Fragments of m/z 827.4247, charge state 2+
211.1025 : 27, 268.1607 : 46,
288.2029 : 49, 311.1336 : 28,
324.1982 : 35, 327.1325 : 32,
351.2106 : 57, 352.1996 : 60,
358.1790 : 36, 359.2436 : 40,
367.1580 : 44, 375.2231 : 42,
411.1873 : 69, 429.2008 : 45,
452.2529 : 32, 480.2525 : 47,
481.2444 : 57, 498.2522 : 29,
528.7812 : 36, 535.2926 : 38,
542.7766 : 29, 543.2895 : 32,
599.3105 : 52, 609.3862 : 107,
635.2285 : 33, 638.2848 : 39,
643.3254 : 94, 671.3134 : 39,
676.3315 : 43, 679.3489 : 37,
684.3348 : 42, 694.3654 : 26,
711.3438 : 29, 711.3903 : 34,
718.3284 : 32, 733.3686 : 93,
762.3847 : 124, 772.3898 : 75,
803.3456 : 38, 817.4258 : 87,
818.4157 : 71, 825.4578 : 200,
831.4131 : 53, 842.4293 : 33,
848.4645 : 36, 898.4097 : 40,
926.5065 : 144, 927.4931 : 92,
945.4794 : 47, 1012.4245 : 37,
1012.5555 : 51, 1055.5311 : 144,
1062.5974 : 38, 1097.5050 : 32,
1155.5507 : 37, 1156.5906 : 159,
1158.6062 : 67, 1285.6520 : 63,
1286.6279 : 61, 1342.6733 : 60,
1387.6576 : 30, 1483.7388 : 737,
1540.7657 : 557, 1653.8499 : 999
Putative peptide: LGPTETETSEHIAIR
Posterior probability: 99%
Modified residues: none | Calculated mass: 1652.8370 Da | Precursor error: -1.3 ppm | Cleavages seen: 11 of 14 | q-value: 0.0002 | Protein: Synemin (SYNM, O15061)
Fragment assignments: y2 at 288.2029, y3 at 359.2436, y5 at 609.3862, y7 at 825.4578, y8 at 926.5065, y9 at 1055.5311, y10 at 1156.5906, y11 at 1285.6520, y11++ at 643.3254, y13 at 1483.7388, y14 at 1540.7657, b3 at 268.1607, b5 at 498.2522, b6 at 599.3105, y13-H2O++ at 733.3686, y14-NH3++ at 762.3847, b5-H2O at 480.2525, b9-H2O at 898.4097, parent-H2O++ at 818.4157, parent at 1653.8499, int PTET at 429.2008

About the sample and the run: Organism of origin: Homo sapiens. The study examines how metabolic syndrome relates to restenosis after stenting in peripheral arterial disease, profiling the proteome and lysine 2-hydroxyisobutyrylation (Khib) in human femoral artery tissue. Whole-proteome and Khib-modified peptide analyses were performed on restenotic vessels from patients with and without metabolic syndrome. Tissue ground in liquid nitrogen, lysed in Triton X-100 buffer with protease inhibitors, acetone precipitated, trypsin digested, reduced and alkylated, desalted on Strata X SPE; Khib peptide enrichment for the modification analysis; timsTOF Pro LC-MS/MS. For digestion, trypsin was used. Instrument used: timsTOF Pro. The software merged each recognised isotope cluster into one peak at charge 1.